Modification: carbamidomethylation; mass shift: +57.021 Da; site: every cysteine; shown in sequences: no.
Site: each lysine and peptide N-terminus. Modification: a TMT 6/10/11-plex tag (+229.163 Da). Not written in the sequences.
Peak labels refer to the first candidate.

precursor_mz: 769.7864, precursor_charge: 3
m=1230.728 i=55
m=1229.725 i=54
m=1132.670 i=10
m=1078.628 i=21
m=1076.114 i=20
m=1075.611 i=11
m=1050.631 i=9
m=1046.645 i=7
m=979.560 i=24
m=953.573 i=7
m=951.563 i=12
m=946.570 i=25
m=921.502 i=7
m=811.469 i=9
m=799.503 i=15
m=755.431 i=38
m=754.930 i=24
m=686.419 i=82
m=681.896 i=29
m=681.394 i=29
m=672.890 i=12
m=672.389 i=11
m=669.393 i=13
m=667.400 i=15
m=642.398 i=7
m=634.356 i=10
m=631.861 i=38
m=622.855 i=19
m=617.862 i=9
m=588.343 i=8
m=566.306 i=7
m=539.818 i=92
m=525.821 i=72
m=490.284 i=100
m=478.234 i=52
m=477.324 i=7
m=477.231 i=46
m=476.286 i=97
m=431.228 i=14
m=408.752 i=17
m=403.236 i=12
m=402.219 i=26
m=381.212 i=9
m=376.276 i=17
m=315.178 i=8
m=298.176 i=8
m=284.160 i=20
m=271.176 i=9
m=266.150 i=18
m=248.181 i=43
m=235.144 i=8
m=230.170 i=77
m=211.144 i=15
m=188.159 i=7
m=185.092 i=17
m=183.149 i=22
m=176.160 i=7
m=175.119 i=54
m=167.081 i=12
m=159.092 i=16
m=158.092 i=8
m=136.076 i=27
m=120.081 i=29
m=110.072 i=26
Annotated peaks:
120.081 immonium F
136.076 immonium Y
158.092 y1-NH3
167.081 int(PS-H2O)
175.119 y1
183.149 int(IP-CO)
185.092 int(PS)
211.144 int(IP)
230.170 cleaved tag
266.150 int(VPS-H2O)
271.176 y2-NH3
284.160 int(VPS)
298.176 int(PIS)
402.219 b2
408.752 b4²⁺
431.228 int(PSVF)
476.286 y4
490.284 b5²⁺
539.818 b6²⁺
588.343 b7²⁺
622.855 b8-H2O²⁺
631.861 b8²⁺
669.393 y6-NH3
672.389 b9-H2O²⁺
672.890 b9-H2O²⁺ M+1
681.394 b9²⁺
681.896 b9²⁺ M+1
686.419 y6
754.930 b10²⁺
755.431 b10²⁺ M+1
799.503 y7
811.469 b11²⁺
946.570 y8
951.563 a5
953.573 y15²⁺
979.560 b5
1050.631 a6
1078.628 b6
1132.670 y10
1229.725 y11
1230.728 y11 M+1
Proposed peptide: GDKGYVPSVFIPISTIR
Probability correct: 99%
Theoretical neutral mass: 2306.3404 Da | Precursor error: -1.3 ppm | Backbone bonds with an ion: 11 of 16 | Source protein: Signal transducer and activator of transcription 4 (Stat4, P42228) | Species: Mus musculus | Neutral mass: 2306.337 Da

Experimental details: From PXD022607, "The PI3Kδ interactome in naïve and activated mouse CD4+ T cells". The analysed material came from Mus musculus. Conditions of this sample: material: CD4+ T cell blasts; extract: streptavidin affinity purification; mixed: p110δ-AviTag vs control pull-down, unstimulated vs TCR-stimulated. Proteins were digested with trypsin. Data were collected with HCD fragmentation on Q Exactive Plus.